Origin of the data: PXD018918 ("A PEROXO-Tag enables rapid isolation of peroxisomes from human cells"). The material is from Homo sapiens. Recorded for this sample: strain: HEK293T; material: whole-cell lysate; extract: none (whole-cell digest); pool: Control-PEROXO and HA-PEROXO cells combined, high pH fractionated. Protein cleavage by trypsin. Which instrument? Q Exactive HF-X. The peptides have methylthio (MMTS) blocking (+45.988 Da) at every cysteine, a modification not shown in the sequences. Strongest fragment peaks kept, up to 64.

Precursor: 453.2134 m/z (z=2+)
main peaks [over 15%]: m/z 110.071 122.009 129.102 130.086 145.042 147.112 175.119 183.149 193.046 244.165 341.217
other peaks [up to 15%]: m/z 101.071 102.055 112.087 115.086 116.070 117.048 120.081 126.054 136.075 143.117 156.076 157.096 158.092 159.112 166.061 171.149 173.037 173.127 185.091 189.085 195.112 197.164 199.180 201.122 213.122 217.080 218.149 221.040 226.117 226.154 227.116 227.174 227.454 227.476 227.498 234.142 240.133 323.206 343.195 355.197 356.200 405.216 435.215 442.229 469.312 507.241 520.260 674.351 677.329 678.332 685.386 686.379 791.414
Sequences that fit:
1. CASEKPPK (0.99)
Mods: only the fixed ones
Mass error: -2.7 ppm
Share of listed intensity explained: 53%
Bond coverage: 5 of 7
Protein: Ubiquitin carboxyl-terminal hydrolase 5 (USP5, P45974)
Residues: 838-845
Species: Homo sapiens
Precursor neutral mass: 904.412 Da
Peptide ends: one end was not made by the enzyme
Residues whose order the peaks leave open: C1-A2, S3-E4
Peak labels: 341.217 y3, 129.102 y1-H2O, 193.046 a2, 147.112 y1, 244.165 y2, 130.086 y1-NH3, 122.009 a1, 221.040 b2, 323.206 y3-H2O, 685.386 y6, 226.154 y2-H2O, 469.312 y4, 442.229 int SEKP, 102.055 imm(E), 343.195 y6^2, 355.197 int EKP